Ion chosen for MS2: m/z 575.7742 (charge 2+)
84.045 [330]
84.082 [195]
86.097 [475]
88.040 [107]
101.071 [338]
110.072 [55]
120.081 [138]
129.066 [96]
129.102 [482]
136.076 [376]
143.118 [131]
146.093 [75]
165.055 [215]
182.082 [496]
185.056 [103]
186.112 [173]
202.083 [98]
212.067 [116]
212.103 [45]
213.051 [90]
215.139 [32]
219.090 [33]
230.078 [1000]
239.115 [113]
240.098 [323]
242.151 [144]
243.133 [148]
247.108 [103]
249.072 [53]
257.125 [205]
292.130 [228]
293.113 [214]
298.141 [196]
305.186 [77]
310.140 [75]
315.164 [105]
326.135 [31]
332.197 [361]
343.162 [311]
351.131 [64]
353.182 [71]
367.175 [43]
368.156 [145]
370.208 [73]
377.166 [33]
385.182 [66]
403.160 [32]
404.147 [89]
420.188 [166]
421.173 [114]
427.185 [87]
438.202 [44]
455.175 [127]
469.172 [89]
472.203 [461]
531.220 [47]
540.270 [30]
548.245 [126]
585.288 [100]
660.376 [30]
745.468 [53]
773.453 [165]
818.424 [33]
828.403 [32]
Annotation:
Imm-E-H2O 84.045
Imm-L/I 86.097
a1 88.040
Imm-Q 101.071
Imm-Y 136.076
y1 182.082
a2 202.083
b2-H2O 212.067
b2-NH3 213.051
IE-CO internal 215.139
b2 230.078
IQ internal 242.151
IE internal 243.133
QQ internal 257.125
y2-H2O 292.130
y2-NH3 293.113
y2 310.140
a3 315.164
b3-NH3 326.135
b3 343.162
IQQ internal 370.208
QQQ internal 385.182
y3-H2O 420.188
y3-NH3 421.173
y3 438.202
b4-NH3 455.175
b4 472.203
y4-H2O 548.245
b5 585.288
Best candidate: DNIEIQQQY [firm]
Calculated mass: 1149.5302 Da; Matched intensity: 61%; Protein match: Spectrin beta chain, non-erythrocytic 1 (SPTBN1, Q01082); Protein positions: 10-18; Species: Homo sapiens; Residues the ladder does not order: D1-N2

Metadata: The sample comes from Homo sapiens. Sample conditions: extract: MHC class I immunoprecipitated peptides. Data were acquired on peptides that had not been treated with a protease. The data come from orbitrap.